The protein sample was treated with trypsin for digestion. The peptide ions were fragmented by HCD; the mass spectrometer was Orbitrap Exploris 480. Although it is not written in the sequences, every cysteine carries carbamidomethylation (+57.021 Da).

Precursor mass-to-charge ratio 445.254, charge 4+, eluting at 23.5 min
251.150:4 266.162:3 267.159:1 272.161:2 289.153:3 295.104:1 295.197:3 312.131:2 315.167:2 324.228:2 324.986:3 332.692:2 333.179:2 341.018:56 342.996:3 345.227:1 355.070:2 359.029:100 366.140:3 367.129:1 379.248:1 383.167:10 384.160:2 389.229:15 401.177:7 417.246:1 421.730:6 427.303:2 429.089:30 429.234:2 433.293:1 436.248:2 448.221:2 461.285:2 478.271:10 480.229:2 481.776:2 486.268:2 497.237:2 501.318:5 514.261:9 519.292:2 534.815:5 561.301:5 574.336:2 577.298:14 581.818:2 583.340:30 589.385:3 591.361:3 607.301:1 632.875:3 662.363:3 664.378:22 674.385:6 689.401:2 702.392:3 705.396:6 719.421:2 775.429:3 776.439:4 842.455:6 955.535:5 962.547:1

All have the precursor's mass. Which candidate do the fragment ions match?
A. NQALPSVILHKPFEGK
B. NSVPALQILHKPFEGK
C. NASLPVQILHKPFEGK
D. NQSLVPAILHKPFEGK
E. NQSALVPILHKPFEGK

The answer is E.

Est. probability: 99%
Marked peaks: 333.179 -> y3, 577.298 -> y5, 289.153 -> y5^2+, 705.396 -> y6, 842.455 -> y7, 421.730 -> y7^2+, 955.535 -> y8, 478.271 -> y8^2+, 534.815 -> y9^2+, 583.340 -> y10^2+, 389.229 -> y10^3+, 632.875 -> y11^2+, 401.177 -> b4, 514.261 -> b5, 315.167 -> y3-H2O, 574.336 -> y10-H2O^2+, 312.131 -> b3-H2O, 383.167 -> b4-H2O, 497.237 -> b5-NH3, 486.268 -> a5, 272.161 -> int(SAL), 324.228 -> int(PIL), 379.248 -> int(LHK), 461.285 -> int(PILH), 589.385 -> int(PILHK)